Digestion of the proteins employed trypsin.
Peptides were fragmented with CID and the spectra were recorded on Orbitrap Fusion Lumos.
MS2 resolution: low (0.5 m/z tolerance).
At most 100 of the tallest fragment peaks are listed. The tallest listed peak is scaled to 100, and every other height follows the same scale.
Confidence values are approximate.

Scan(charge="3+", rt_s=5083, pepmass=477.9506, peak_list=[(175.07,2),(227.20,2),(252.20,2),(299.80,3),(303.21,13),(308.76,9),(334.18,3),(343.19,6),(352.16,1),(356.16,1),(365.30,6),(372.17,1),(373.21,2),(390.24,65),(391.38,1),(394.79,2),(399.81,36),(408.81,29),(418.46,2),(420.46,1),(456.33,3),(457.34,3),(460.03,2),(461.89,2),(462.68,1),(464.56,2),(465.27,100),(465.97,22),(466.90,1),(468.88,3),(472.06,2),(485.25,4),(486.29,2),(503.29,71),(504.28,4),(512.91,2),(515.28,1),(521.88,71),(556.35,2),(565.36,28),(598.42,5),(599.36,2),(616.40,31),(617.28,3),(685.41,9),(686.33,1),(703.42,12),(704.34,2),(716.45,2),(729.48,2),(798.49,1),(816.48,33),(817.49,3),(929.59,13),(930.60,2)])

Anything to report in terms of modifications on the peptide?
Yes. What should be reported: a TMT 6/10/11-plex tag on the N-terminus.

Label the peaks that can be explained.
303.21: y2 +QR | 390.24: y3 +S | 503.29: y4 +L | 252.20: y4++ | 308.76: y5++ +L | 729.48: y6 +L | 365.30: y6++ | 703.42: b5 | 929.59: b7 +LL | 465.27: b7++ | 521.88: b8++ +L | 565.36: b9++ +S | 373.21: y3-NH3 | 485.25: y4-H2O | 685.41: b5-H2O | 343.19: b5-H2O++ | 456.33: b7-H2O++ | 399.81: b6-H2O++ or y7-H2O++ | 408.81: y7++ or b6++ | 616.40: y5 or b4 | 816.48: y7 or b6 | 472.06: prec-H2O+++ | 391.38: y3 M+1 | 504.28: y4 M+1 | 686.33: b5-H2O M+1 | 704.34: b5 M+1 | 930.60: b7 M+1

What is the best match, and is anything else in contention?
- (tmt)-VGETSLLLSQR, confident

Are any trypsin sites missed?
None were missed.

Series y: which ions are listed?
y2, y3, y4, y5 and y6.